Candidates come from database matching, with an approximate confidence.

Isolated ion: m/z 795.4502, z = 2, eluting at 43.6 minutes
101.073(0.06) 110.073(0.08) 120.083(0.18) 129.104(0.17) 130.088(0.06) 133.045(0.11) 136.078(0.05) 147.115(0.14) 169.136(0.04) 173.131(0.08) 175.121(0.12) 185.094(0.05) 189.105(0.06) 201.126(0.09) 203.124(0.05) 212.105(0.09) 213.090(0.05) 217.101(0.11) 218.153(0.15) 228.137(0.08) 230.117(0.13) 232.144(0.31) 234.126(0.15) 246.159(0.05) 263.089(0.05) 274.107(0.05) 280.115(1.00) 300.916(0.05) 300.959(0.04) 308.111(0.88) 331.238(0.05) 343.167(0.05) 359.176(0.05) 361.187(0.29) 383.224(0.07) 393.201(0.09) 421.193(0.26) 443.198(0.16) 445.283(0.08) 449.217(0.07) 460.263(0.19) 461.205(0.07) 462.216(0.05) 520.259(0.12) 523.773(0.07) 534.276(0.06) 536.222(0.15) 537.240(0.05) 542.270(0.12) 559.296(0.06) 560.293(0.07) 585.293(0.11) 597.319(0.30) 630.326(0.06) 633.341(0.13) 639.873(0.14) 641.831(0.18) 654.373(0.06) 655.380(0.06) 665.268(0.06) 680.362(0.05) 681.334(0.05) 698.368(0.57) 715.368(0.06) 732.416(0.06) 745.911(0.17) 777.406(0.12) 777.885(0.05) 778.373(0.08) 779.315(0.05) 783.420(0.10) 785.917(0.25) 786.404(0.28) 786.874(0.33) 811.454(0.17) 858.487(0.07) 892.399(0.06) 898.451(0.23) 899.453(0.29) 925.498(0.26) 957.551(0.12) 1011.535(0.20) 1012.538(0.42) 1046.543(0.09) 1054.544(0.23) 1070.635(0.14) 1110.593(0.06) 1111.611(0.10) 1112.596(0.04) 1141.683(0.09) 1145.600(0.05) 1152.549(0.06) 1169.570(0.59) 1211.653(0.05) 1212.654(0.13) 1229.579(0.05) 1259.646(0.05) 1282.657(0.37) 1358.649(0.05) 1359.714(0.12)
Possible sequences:
1. VPDHAIVNEAVNIAK, probability 0.90
PTMs: none
Formula: C70H116N20O22
Error: +17.9 ppm
Bond coverage: 11 of 14
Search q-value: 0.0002
Measured neutral mass: 1588.886 Da
Residues the ladder does not order: P2-D3, N8-A10
Fragment matches:
110.07,immonium H
129.10,y1-H2O
130.09,y1-NH3
147.12,y1
169.14,a2
201.13,y2-NH3
218.15,y2
331.24,y3
445.28,y4
449.22,b4
520.26,b5
523.77,b10++
630.33,b12++
633.34,b6
639.87,y12++
732.42,b7
745.91,y14++
858.49,y8
957.55,y9
1046.54,b10
1070.64,y10
1141.68,y11
1145.60,b11
1259.65,b12
Apparently also in the isolation window: C[Carbamidomethyl]FIDENITHVEGR (2+, m/z 795.38): y1 175.12, y2 232.14, b2 308.11, y3 361.19, b3 421.19, b4 536.22, y5 597.32, b5 665.27, y6 698.37, b6 779.32, y7 811.45, b7 892.40, y8 925.50, y9 1054.54, y10 1169.57, b10 1229.58, y11 1282.66

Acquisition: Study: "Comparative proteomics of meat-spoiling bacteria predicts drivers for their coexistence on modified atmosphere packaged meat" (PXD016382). Recorded for this sample: material: bacterial cells; medium: meat simulation medium; time: exponential growth phase. The protease here was trypsin. Mass spectrometer Q Exactive HF-X, fragmentation HCD.